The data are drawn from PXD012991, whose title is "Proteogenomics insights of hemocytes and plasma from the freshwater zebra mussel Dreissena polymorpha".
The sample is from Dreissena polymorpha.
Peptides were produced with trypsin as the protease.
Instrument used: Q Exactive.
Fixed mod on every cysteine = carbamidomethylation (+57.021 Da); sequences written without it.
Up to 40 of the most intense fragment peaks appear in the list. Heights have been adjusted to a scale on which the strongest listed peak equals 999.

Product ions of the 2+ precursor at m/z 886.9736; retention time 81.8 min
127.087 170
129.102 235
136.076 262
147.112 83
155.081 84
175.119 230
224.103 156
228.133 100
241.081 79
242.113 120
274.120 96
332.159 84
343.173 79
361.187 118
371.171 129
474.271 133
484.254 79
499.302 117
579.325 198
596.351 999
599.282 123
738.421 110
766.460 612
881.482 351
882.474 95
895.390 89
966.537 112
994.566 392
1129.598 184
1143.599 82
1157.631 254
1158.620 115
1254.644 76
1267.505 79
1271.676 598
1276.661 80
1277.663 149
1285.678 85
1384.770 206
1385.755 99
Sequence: GPSFINYLDGLPPINR, 99%
Modifications: none | Precursor mass error: +3.9 ppm | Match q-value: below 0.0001 | Order taken from the database: G1-P2, G10-L11, P13-N15
Fragment annotation: 175.12 y1 +R, 499.30 y4 +PIN, 596.35 y5 +P, 766.46 y7 +GL, 881.48 y8 +D, 994.57 y9 +L, 1157.63 y10 +Y, 579.33 y10²⁺, 1271.68 y11 +N, 1384.77 y12 +I, 155.08 b2 +GP, 242.11 b3 +S, 1254.64 y11-NH3, 224.10 b3-H2O, 371.17 b4-H2O, 484.25 b5-H2O, 599.28 b6-NH3, 127.09 a2, 228.13 int. IN, 332.16 int. PSF, 136.08 imm Y